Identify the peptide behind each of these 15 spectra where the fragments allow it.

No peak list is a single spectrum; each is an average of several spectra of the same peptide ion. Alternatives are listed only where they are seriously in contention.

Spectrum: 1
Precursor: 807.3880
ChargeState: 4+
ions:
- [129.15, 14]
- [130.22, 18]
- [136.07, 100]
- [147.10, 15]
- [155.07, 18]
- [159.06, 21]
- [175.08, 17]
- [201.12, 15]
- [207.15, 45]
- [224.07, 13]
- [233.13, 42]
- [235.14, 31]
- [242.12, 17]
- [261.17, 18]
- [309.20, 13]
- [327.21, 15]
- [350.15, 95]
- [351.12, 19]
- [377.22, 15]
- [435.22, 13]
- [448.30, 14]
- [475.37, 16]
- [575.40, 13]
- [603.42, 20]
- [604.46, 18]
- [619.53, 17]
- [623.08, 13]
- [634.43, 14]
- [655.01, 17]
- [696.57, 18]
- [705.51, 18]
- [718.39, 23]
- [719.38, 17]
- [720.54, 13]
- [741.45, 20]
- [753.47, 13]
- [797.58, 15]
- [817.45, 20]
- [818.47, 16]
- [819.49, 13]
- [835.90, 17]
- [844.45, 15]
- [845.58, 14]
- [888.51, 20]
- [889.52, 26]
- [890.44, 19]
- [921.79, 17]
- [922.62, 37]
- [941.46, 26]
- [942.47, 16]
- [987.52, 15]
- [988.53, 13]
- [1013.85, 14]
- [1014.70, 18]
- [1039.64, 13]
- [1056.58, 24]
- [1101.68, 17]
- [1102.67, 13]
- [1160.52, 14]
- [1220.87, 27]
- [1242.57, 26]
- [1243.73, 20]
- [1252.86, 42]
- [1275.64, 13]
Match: YADLPYPSARPM[Oxidation]ALHATLWDGSYWATEK, very high
Annotated peaks:
129.15  y1-H2O
136.07  imm(Y)
147.10  y1
159.06  imm(W)
207.15  a2
235.14  b2
350.15  b3
351.12  b3+i
377.22  y3
435.22  a4
448.30  y4
634.43  y5
889.52  y15²⁺ or b8-H2O
941.46  y8
942.47  y8+i
1056.58  y9
1160.52  y20²⁺
1242.57  y10
1243.73  y10+i
1252.86  y22²⁺

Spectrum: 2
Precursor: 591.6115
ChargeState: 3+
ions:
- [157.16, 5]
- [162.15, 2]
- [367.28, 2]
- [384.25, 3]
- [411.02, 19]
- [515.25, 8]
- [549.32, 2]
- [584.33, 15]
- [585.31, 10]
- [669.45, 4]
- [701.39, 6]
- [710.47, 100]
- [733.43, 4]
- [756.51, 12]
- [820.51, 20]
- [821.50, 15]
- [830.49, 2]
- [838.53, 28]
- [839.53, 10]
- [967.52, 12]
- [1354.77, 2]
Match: YAPSSENSVQPETHAR, low
Annotated peaks:
157.16  y1-H2O
710.47  y6
820.51  y7-H2O
838.53  y7
839.53  y7+i
1354.77  y12

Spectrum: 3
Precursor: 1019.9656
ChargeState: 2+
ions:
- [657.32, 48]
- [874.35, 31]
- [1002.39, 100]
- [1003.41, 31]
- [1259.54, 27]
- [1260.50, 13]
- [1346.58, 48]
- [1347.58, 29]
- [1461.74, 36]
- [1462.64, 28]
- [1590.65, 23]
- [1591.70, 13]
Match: VTTFEDSEKESEYGYVR, high
Annotated peaks:
657.32  y5
874.35  b15-H2O²⁺
1002.39  y8
1003.41  y8+i
1259.54  y10
1260.50  y10+i
1346.58  y11
1347.58  y11+i
1461.74  y12
1462.64  y12+i
1590.65  y13
1591.70  y13+i

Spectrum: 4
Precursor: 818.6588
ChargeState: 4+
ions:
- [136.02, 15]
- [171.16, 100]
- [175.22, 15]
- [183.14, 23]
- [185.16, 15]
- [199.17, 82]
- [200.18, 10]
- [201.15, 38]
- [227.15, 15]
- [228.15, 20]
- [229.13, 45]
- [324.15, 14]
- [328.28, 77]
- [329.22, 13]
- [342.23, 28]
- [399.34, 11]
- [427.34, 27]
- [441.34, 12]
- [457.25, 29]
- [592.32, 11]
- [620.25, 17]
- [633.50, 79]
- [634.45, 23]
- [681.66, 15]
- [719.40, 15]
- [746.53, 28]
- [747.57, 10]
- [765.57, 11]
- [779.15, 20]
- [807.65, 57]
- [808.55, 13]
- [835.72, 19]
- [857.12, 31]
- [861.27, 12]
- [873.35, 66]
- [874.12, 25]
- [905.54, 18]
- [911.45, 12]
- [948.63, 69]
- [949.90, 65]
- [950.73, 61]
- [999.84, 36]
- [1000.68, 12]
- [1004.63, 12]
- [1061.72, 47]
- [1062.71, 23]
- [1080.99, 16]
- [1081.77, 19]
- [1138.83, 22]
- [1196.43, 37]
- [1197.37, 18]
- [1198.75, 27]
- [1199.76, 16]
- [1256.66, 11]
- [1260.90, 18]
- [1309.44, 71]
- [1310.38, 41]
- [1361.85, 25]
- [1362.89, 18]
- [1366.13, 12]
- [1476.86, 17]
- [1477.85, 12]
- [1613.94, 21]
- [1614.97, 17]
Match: VVEVIN[Deamidated]PEDDYVWVHDYHLMALPTFLR, very high
Annotated peaks:
136.02  imm(Y)
171.16  a2
175.22  y1
199.17  b2
328.28  b3
399.34  a4
427.34  b4
441.34  b8²⁺
633.50  y5
634.45  y5+i
681.66  y11²⁺
746.53  y6
747.57  y6+i
807.65  y13²⁺
857.12  y14²⁺
873.35  y21³⁺
948.63  y8
999.84  y16²⁺
1061.72  y9
1062.71  y9+i
1080.99  y17²⁺
1138.83  y18²⁺
1196.43  y19²⁺
1198.75  y10
1199.76  y10+i
1256.66  b11-H2O
1260.90  y20²⁺
1309.44  y21²⁺
1361.85  y11
1362.89  y11+i
1476.86  y12
1477.85  y12+i
1613.94  y13
1614.97  y13+i

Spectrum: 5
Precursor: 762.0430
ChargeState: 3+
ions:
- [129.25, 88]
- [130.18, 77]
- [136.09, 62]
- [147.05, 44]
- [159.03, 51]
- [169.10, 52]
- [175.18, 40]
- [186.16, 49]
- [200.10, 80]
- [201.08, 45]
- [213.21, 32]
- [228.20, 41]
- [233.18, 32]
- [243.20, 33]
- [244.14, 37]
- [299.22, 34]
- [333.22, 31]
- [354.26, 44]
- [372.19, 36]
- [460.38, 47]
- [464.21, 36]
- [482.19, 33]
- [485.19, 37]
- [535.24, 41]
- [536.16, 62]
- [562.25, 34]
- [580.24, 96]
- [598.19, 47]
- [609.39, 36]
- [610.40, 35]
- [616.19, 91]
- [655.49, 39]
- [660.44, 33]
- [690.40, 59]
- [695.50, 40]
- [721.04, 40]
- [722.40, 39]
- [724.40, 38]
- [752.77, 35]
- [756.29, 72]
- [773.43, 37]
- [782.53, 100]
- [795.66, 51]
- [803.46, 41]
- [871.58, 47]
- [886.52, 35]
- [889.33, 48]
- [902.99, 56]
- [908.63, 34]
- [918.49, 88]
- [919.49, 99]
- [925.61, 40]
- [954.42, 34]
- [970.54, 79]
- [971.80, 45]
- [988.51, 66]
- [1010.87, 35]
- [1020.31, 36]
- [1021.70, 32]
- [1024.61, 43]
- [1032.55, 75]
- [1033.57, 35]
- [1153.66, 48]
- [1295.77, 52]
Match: WREAFLDNVSFHSSQFSVK, very high
Annotated peaks:
147.05  y1
228.20  y2-H2O
333.22  y3
690.40  b5
695.50  y6
756.29  precursor-H2O³⁺
782.53  y7
795.66  b13²⁺
803.46  b6
871.58  y15²⁺
902.99  b15²⁺
918.49  b7
919.49  y8
971.80  y17²⁺
1020.31  b17²⁺
1032.55  b8
1033.57  b8+i
1153.66  y10

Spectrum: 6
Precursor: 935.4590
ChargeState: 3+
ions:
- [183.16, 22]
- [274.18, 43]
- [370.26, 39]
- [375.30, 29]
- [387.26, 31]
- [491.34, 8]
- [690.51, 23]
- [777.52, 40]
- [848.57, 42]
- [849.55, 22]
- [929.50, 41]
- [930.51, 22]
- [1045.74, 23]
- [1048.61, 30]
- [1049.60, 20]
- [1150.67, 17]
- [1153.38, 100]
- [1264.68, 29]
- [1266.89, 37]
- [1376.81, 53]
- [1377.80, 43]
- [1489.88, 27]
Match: WSLLSEDEAFHILNTAEASSIDDIK, high
Annotated peaks:
274.18  b2
375.30  y3
387.26  b3
690.51  y6
777.52  y7
848.57  y8
849.55  y8+i
929.50  precursor-H2O³⁺
1048.61  y10
1049.60  y10+i
1150.67  a10
1153.38  y21²⁺
1376.81  y13
1377.80  y13+i
1489.88  y14

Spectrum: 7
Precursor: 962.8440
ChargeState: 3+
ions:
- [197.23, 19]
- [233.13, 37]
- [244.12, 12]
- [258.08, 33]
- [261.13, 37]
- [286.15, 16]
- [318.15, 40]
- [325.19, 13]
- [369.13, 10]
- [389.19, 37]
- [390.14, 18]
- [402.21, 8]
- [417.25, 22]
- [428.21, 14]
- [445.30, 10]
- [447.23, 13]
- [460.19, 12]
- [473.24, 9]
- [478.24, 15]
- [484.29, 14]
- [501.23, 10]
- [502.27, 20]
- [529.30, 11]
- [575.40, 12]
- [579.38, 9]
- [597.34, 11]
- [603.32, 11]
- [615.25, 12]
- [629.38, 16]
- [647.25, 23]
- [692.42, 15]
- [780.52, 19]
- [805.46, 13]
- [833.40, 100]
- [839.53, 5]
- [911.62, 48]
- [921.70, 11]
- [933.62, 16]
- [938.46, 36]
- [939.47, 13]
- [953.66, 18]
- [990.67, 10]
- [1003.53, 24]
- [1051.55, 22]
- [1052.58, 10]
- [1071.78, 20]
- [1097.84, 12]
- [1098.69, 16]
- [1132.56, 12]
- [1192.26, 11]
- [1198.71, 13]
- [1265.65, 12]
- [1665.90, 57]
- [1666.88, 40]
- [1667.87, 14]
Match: YTGLAWLFLGVPTSDTLLYKEELEK, high
Annotated peaks:
389.19  y3
417.25  b4-H2O
478.24  a5
501.23  y4-NH3
629.38  y5-H2O
647.25  y5
692.42  b6
805.46  b7
833.40  y14²⁺
911.62  y16²⁺
938.46  y7
939.47  y7+i
1051.55  y8
1052.58  y8+i
1265.65  y10
1665.90  y14
1666.88  y14+i

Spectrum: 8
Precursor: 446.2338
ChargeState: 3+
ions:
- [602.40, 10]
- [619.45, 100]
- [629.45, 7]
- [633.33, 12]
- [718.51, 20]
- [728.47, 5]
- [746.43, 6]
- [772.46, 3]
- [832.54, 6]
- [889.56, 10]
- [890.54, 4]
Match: VYQGGNVGHLHR, high
Annotated peaks:
602.40  y5-NH3
619.45  y5
718.51  y6 or b7
832.54  y7
889.56  y8
890.54  y8+i

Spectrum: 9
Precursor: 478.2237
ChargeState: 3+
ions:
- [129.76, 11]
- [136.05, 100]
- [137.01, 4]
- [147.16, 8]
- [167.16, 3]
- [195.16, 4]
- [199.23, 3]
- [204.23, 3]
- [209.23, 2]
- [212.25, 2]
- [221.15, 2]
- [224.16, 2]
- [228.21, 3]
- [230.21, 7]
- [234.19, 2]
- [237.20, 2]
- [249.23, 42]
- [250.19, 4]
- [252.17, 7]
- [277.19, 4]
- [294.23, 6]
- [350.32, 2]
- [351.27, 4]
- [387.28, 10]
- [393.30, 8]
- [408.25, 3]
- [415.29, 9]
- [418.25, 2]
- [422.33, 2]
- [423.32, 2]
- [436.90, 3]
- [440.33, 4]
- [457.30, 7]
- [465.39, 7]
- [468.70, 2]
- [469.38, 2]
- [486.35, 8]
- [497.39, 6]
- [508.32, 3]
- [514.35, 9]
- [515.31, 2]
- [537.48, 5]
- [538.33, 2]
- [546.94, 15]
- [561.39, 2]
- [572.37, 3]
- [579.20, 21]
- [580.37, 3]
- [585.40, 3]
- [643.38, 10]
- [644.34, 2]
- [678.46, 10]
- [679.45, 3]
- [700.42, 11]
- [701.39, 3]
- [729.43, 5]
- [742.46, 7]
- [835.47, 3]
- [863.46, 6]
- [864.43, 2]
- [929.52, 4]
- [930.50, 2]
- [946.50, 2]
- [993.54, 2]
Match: YIYGGHVADYM[Oxidation]K, very high
Annotated peaks:
136.05  imm(Y)
147.16  y1
249.23  a2
294.23  y2
457.30  y3
572.37  y4
579.20  y10²⁺
643.38  y5
644.34  y5+i
742.46  y6
993.54  y9

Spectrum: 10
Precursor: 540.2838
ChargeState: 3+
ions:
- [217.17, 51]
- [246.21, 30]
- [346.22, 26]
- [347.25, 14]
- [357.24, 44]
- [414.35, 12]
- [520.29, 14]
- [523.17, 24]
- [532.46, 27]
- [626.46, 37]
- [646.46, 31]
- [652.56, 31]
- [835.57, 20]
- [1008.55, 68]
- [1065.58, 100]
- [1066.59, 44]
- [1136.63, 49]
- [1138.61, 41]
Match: VVVNAAGPFC[Carbamidomethyl]DSVRK, low
Annotated peaks:
652.56  y12-H2O²⁺
1008.55  y8
1065.58  y9
1066.59  y9+i
1136.63  y10

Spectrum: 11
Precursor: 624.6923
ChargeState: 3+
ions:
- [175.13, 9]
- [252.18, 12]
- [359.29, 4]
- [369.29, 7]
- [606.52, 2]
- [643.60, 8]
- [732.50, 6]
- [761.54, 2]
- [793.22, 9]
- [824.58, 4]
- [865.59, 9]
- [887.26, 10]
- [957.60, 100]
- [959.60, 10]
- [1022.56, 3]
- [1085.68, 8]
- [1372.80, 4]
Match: VSTVLSISKPEAC[Carbamidomethyl]VLLR, very high
Annotated peaks:
175.13  y1
359.29  a4
369.29  b4-H2O
643.60  y11²⁺
793.22  y14²⁺ or b15²⁺
887.26  y16²⁺
957.60  y8
1085.68  y9

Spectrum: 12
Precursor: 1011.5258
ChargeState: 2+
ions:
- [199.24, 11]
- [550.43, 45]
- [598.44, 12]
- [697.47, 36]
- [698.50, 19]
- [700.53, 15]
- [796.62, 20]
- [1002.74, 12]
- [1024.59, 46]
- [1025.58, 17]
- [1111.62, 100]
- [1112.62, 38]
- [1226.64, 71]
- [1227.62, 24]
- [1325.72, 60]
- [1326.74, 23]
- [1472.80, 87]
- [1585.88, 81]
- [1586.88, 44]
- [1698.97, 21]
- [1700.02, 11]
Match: VSHILFVDSPVGAGFSFSR, high
Annotated peaks:
550.43  b5
697.47  b6
698.50  b6+i
700.53  y6
796.62  b7
1002.74  precursor-H2O²⁺
1024.59  y10
1025.58  y10+i
1111.62  y11
1112.62  y11+i
1226.64  y12
1227.62  y12+i
1325.72  y13
1326.74  y13+i
1472.80  y14
1585.88  y15
1586.88  y15+i
1698.97  y16
1700.02  y16+i

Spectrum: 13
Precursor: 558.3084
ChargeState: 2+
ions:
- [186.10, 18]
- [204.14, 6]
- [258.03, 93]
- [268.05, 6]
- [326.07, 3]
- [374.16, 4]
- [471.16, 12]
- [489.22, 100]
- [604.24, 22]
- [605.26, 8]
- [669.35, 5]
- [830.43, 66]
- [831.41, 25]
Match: WVILDPTSGK, high
Annotated peaks:
186.10  y2-H2O
204.14  y2
258.03  a2
268.05  b2-H2O
374.16  y4-H2O
471.16  y5-H2O
489.22  y5
604.24  y6
605.26  y6+i
830.43  y8
831.41  y8+i

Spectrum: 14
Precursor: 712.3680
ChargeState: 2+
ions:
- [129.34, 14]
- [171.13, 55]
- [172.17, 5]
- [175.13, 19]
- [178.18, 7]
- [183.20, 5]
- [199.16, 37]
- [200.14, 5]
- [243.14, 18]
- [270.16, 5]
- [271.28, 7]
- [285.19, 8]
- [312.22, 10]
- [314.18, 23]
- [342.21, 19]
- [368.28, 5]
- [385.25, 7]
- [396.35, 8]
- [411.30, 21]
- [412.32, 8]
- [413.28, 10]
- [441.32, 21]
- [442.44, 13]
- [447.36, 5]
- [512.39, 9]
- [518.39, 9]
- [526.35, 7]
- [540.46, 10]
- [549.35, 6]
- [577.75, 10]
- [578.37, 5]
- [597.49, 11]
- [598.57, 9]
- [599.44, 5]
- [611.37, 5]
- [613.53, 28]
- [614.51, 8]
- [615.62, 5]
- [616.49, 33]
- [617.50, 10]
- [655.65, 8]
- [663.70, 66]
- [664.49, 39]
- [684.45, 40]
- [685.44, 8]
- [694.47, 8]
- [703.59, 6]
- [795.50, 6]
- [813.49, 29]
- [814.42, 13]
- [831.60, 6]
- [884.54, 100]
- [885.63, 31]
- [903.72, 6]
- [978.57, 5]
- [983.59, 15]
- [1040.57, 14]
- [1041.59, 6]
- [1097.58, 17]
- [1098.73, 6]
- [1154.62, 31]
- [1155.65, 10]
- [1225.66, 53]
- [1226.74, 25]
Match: VVAGGGVAESADVHR, very high
Annotated peaks:
171.13  a2
175.13  y1
199.16  b2
270.16  b3
312.22  y2
411.30  y3
412.32  y3+i
413.28  a6
441.32  b6
526.35  y4
540.46  b7
549.35  y11²⁺
577.75  y12²⁺
597.49  y5
611.37  b8
613.53  y13²⁺
684.45  y6
685.44  y6+i
703.59  precursor-H2O²⁺
795.50  y7-H2O
813.49  y7
814.42  y7+i
884.54  y8
885.63  y8+i
983.59  y9
1040.57  y10
1041.59  y10+i
1097.58  y11
1098.73  y11+i
1154.62  y12
1155.65  y12+i
1225.66  y13
1226.74  y13+i

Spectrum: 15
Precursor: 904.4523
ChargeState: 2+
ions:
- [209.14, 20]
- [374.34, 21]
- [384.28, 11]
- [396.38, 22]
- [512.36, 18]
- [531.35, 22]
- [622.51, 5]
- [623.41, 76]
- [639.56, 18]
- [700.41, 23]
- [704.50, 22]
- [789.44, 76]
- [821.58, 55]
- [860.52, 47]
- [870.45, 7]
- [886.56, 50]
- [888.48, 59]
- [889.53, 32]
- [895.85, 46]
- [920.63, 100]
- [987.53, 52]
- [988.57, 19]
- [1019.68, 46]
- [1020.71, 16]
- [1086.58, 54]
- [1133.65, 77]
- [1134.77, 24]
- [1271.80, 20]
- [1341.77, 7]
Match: YDSTAHNVVVVNAAGYK, high
Annotated peaks:
623.41  y6
704.50  y7-H2O
789.44  b7
821.58  y8
870.45  b8-H2O
888.48  b8
889.53  b8+i
895.85  precursor-H2O²⁺
920.63  y9
987.53  b9
988.57  b9+i
1019.68  y10
1020.71  y10+i
1086.58  b10
1133.65  y11
1134.77  y11+i
1271.80  a12
1341.77  y13

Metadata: Derived from Zea mays. Fragmentation was done with HCD. Fragment masses are of low resolution, good to about 0.5 m/z.